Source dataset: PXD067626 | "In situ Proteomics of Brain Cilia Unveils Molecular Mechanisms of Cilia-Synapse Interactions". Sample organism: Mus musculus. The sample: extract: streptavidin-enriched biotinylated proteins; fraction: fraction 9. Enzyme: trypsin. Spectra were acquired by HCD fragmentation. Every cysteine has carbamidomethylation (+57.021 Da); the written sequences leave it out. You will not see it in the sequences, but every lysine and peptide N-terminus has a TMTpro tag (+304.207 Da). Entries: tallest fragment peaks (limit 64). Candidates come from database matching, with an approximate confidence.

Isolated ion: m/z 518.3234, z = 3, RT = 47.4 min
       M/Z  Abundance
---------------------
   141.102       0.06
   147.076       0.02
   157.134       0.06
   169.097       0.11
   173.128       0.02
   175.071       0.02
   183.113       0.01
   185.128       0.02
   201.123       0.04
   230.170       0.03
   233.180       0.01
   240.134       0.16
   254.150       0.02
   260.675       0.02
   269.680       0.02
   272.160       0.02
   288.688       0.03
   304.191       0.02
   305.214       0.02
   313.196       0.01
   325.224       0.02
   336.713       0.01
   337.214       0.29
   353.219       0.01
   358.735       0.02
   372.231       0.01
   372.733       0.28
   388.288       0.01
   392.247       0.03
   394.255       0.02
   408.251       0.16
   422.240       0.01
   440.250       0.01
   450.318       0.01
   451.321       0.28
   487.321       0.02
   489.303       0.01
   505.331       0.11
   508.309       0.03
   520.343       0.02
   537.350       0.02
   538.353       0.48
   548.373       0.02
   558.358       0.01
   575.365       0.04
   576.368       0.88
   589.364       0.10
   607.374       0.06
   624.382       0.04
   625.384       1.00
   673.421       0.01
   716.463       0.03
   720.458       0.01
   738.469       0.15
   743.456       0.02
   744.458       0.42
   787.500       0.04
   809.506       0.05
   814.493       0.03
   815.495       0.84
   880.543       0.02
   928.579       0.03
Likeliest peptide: SLAPAAISSK
Estimated probability: 99%
Chemical formula: C57[13C]14H123N13[15N]4O20
Error: +0.1 ppm
Backbone bonds with an ion: 9 of 9
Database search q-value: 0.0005
From protein: Protein bassoon (Bsn, O88737)
Measured neutral mass: 1551.948 Da
Residues the ladder does not order: none
Fragment annotation:
int. AP-CO	141.102
int. SS-CO	147.076
int. LA-CO	157.134
int. AP	169.097
int. IS-CO	173.128
int. SS	175.071
int. IS-H2O	183.113
int. LA	185.128
int. IS	201.123
int. APA	240.134
int. AIS-H2O	254.150
y2-H2O²⁺	260.675
y2²⁺	269.680
int. AIS	272.160
y3-H2O²⁺	304.191
tag ion	305.214
y3²⁺	313.196
int. LAPA	353.219
b1	392.247
int. PAAIS	440.250
y1	451.321
b2-H2O	487.321
y7²⁺	489.303
b2	505.331
y2-H2O	520.343
y2	538.353
a3	548.373
b3-H2O	558.358
b3	576.368
y3-H2O	607.374
y3	625.384
b4	673.421
a5	716.463
y4-H2O	720.458
y4	738.469
b5	744.458
a6	787.500
y5	809.506
b6	815.495
y6	880.543
b7	928.579